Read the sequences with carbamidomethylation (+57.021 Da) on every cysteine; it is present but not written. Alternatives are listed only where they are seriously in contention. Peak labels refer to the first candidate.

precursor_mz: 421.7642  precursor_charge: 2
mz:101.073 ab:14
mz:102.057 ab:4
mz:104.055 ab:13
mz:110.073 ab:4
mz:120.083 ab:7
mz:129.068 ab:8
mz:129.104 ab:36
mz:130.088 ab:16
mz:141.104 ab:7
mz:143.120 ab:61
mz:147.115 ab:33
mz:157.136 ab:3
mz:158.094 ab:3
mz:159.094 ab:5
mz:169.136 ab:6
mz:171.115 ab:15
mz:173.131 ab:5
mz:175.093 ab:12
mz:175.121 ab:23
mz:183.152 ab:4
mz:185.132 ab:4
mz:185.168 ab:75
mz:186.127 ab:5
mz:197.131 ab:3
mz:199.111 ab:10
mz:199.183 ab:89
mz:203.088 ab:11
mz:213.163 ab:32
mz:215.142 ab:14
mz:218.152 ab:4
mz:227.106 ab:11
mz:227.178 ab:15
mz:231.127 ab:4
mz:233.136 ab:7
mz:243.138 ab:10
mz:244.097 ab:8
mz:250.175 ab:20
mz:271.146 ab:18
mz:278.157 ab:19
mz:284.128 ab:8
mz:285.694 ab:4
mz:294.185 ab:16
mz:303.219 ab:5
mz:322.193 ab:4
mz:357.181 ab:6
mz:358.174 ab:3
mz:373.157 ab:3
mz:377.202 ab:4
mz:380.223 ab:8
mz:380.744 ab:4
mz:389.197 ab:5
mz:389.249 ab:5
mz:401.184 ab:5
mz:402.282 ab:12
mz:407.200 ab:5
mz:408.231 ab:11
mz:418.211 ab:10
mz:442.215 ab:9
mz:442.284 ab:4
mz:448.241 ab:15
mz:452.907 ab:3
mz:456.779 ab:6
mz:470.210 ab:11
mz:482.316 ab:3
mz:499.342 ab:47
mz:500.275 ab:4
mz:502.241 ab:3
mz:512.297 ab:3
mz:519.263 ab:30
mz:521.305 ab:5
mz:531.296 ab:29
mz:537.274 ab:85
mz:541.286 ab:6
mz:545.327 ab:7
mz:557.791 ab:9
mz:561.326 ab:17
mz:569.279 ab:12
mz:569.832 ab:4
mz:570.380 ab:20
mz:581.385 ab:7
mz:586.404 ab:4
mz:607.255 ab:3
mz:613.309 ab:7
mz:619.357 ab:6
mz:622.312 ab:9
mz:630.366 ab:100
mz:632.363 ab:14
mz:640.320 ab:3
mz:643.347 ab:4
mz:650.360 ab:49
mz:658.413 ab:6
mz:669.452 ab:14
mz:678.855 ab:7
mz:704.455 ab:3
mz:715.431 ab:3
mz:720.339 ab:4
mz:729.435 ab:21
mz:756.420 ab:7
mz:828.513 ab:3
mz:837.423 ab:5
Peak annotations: 175.121: y1 +R; 418.211: y3 +NE; 531.296: y4 +L; 630.366: y5 +V; 729.435: y6 +V; 213.163: b2 +IV; 158.094: y1-NH3; 401.184: y3-NH3; 185.168: a2; 357.181: LNE internal; 102.057: imm. E
Candidates, best first:
- IVVLNER - 0.98
Formula: C37H67N11O11 | Monoisotopic mass: 841.5022 Da | Mass error: +13.9 ppm | Intensity explained: 23% | Bond coverage: 5 of 6 | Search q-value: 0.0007 | Protein match: Transcription-repair-coupling factor (mfd, A0AAW8R9C1) | Organism: Carnobacterium divergens | Measured neutral mass: 841.514 Da

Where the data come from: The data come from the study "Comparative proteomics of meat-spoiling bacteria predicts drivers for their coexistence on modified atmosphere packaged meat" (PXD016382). Sample conditions: material: bacterial cells; medium: meat simulation medium; time: exponential growth phase. Peptides were produced with trypsin as the protease. Instrument: Q Exactive HF-X (fragmentation by HCD).